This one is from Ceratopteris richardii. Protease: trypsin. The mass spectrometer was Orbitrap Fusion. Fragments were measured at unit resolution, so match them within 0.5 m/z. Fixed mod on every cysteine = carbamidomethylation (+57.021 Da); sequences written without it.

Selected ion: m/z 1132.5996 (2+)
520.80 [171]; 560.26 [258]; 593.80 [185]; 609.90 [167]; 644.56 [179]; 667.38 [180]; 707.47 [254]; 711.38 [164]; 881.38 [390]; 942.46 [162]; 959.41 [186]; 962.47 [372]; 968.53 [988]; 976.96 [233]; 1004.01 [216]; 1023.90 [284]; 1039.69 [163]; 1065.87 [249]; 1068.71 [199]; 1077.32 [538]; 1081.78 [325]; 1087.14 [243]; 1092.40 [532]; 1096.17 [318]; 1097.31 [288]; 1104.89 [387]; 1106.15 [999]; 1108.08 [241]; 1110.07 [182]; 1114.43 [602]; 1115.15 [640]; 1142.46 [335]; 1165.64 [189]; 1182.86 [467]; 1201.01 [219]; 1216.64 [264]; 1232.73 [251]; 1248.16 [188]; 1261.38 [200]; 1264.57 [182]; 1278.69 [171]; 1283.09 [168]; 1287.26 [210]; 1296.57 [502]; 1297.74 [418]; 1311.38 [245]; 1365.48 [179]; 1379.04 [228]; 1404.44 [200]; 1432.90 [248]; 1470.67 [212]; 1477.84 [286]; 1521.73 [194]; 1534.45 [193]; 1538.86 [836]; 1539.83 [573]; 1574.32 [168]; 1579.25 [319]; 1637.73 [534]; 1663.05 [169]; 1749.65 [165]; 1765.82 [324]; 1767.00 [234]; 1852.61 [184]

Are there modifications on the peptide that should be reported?
Negative.

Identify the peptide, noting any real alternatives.
TGNLLQVEINTISSSFAGLGSR
Confidence: confident, 99%
Close rivals: n/a

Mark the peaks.
y6 at 560.26, y7 at 707.47, y9 at 881.38, b9 or y10 at 968.53, y11 or y21++ at 1081.78, b11-H2O or y12-NH3 at 1165.64, y12 at 1182.86, b12-H2O at 1278.69, y13 at 1296.57, y13 isotope at 1297.74, b14 at 1470.67, y15-NH3 at 1521.73, y15 at 1538.86, y15 isotope at 1539.83, y16 at 1637.73, y17 at 1765.82, y17 isotope at 1767.00

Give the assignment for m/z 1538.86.
Peak at m/z 1538.86, assigned y15: the last 15 residues (EINTISSSFAGLGSR), charge 1+.

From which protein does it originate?
Glutathione synthetase (KP509_12G085000, A0A8T2TRH1), residues 193 to 214.

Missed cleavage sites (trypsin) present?
No missed sites.

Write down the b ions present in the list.
b14.